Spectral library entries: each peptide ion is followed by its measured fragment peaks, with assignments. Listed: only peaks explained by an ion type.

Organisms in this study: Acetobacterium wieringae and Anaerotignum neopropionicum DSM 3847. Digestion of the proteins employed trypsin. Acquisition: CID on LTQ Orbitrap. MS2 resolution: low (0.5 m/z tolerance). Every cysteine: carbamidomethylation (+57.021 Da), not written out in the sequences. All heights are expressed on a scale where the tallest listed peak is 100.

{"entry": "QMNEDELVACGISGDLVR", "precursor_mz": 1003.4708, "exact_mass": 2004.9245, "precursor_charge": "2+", "mz": [559.41, 600.36, 601.10, 646.55, 730.18, 816.50, 942.40, 976.44, 994.67, 1047.53, 1146.70, 1190.30, 1259.81, 1360.48, 1388.58, 1619.52], "intensity": [14, 4, 6, 30, 14, 25, 12, 46, 46, 100, 30, 8, 12, 10, 15, 5], "annotation": ["y5", "b5-H2O", "b5-NH3", "y6", "b6-NH3", "y8", "b8-NH3", "y9", "parent-H2O²⁺", "y10", "y11", "b10", "y12", "b12", "y13", "b15"]}
Confidence: near certain, 99%

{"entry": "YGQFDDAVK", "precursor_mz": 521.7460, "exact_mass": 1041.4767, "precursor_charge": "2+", "mz": [220.95, 317.39, 349.19, 402.78, 411.80, 432.29, 468.21, 496.32, 513.15, 547.26, 611.20, 694.23, 708.17, 726.34, 797.27, 804.42, 805.40, 822.44, 823.38, 878.52, 879.37, 896.40], "intensity": [12, 7, 15, 42, 22, 12, 4, 7, 52, 20, 8, 100, 2, 3, 2, 3, 12, 42, 10, 6, 25, 7], "annotation": ["b2", "y3", "b3", "y7-H2O²⁺", "y7²⁺", "y4", "a4", "b4", "parent-H2O²⁺", "y5", "b5", "y6", "b6-H2O", "b6", "b7", "y7-H2O", "y7-NH3", "y7", "y7 isotope", "b8-H2O", "y8 or b8-NH3", "b8"]}
Confidence: near certain, 99%

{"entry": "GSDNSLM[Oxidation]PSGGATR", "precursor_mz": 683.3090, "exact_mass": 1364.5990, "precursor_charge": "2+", "mz": [404.27, 627.47, 645.40, 646.48, 674.19, 703.18, 704.29, 721.28, 792.33, 992.54], "intensity": [1, 2, 100, 2, 15, 15, 18, 11, 28, 5], "annotation": ["y4", "y7-H2O", "y7", "y7 isotope", "parent-H2O²⁺", "b7-H2O", "b7-NH3", "b7", "y8", "y10"]}
Confidence: near certain, 99%

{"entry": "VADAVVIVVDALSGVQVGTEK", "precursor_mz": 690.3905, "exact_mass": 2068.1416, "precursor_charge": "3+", "mz": [356.89, 377.32, 456.10, 526.66, 533.44, 555.05, 583.10, 626.77, 642.78, 646.35, 652.25, 661.28, 704.81, 760.39, 767.24, 768.76, 798.53, 807.53, 817.41, 846.92, 857.07, 950.08, 981.31, 1052.33, 1053.25, 1165.40, 1252.45], "intensity": [7, 71, 31, 26, 41, 13, 17, 34, 14, 17, 10, 25, 12, 14, 28, 8, 43, 6, 91, 100, 6, 15, 13, 26, 6, 16, 19], "annotation": ["b4", "y3", "b5", "b11²⁺", "y5", "b6", "b12²⁺", "b13²⁺", "y13-H2O²⁺", "b14-H2O²⁺", "y13²⁺", "y6", "b15²⁺", "y7", "b8", "b16²⁺", "y16-H2O²⁺", "y16²⁺", "y8", "b18²⁺", "y17²⁺", "y19²⁺", "b10", "b11", "b11 isotope", "b12", "b13"]}
Confidence: near certain, 99%